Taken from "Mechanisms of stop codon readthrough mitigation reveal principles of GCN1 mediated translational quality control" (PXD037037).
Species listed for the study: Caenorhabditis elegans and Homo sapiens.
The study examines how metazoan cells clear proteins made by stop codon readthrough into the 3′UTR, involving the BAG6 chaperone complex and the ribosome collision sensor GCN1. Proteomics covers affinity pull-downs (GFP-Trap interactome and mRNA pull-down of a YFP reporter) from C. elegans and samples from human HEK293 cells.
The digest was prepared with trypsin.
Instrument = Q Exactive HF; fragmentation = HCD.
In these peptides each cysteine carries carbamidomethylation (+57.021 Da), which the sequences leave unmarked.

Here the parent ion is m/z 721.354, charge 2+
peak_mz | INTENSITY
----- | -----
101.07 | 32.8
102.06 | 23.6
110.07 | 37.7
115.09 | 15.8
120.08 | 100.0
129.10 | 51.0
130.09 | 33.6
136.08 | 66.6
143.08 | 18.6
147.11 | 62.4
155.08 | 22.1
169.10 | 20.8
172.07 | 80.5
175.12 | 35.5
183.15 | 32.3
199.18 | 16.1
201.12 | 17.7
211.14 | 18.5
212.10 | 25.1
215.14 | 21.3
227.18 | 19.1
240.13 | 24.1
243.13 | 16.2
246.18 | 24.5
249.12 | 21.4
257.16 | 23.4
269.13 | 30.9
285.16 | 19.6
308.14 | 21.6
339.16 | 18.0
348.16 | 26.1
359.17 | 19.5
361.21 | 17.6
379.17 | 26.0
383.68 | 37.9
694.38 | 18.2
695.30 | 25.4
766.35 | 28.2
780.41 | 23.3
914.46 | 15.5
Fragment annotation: 147.11 -> y1 +K, 246.18 -> y2 +V, 361.21 -> y3 +D, 694.38 -> y6 +FSV, 914.46 -> y8 +GY, 172.07 -> b2 +GN, 285.16 -> b3 +I, 129.10 -> y1-H2O, 130.09 -> y1-NH3, 257.16 -> a3, 102.06 -> immonium E, 120.08 -> immonium F, 136.08 -> immonium Y
Proposed sequence: GNIENGYFSVDVK
How sure: secure, 99%
Mods: none
Chemical formula: C64H96N16O22
Explained intensity: 45%
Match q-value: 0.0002
Taxon: Caenorhabditis elegans
Neutral mass: 1440.693 Da